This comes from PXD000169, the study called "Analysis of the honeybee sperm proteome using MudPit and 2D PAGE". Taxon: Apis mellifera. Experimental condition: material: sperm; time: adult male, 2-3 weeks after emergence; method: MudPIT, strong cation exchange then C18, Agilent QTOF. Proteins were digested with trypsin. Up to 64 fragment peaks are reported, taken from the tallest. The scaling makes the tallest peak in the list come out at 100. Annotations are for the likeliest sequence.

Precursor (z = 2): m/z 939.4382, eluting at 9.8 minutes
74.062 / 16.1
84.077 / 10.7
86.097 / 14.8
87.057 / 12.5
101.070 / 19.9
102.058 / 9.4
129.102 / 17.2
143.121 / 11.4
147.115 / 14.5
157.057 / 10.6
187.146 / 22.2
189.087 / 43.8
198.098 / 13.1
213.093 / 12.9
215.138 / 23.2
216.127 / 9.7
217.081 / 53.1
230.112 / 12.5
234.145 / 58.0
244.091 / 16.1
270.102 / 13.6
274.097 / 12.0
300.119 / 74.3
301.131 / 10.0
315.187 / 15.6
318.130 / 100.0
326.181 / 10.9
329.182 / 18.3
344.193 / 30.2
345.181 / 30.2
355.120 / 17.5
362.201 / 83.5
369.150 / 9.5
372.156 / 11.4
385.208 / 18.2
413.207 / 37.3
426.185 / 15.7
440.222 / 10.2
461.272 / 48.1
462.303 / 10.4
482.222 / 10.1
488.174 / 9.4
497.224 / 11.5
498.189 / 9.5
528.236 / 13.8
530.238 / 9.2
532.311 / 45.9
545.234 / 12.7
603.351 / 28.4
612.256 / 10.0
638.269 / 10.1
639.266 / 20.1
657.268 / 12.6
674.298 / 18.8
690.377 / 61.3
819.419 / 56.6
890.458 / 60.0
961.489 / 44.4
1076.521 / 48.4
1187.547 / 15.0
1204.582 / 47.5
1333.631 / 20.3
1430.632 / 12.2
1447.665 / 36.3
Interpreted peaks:
  147.115 y1+ +K
  234.145 y2+ +S
  362.201 y3+ +Q
  461.272 y4+ +V
  532.311 y5+ +A
  603.351 y6+ +A
  690.377 y7+ +S
  819.419 y8+ +E
  890.458 y9+ +A
  961.489 y10+ +A
  1076.521 y11+ +D
  1204.582 y12+ +Q
  1333.631 y13+ +E
  1447.665 y14+ +N
  217.081 b2+ +SE
  318.130 b3+ +T
  674.298 b6+ +LNE
  129.102 y1-H2O+
  344.193 y3-H2O+
  345.181 y3-NH3+
  1187.547 y12-NH3+
  1430.632 y14-NH3+
  300.119 b3-H2O+
  413.207 b4-H2O+
  528.236 b5-NH3+
  657.268 b6-NH3+
  189.087 a2+
  187.146 internal-TL-CO
  215.138 internal-TL
  230.112 internal-SAA
  244.091 internal-NE
  329.182 internal-TLN
  372.156 internal-NEQ
  74.062 imm T
  86.097 imm L/I
  87.057 imm N
  101.070 imm Q
  102.058 imm E
Proposed peptide: SETLNEQDAAESAAVQSK - 99%
Modified residues: none | Molecular formula: C75H124N22O34 | Monoisotopic mass: 1876.8650 Da | Share of listed intensity explained: 80% | From protein: Protein app1-like (LOC113219250, A0A7M7MU02) | Position in protein: 218-235 | Organism: Apis mellifera | Cleavage: one end was not made by the enzyme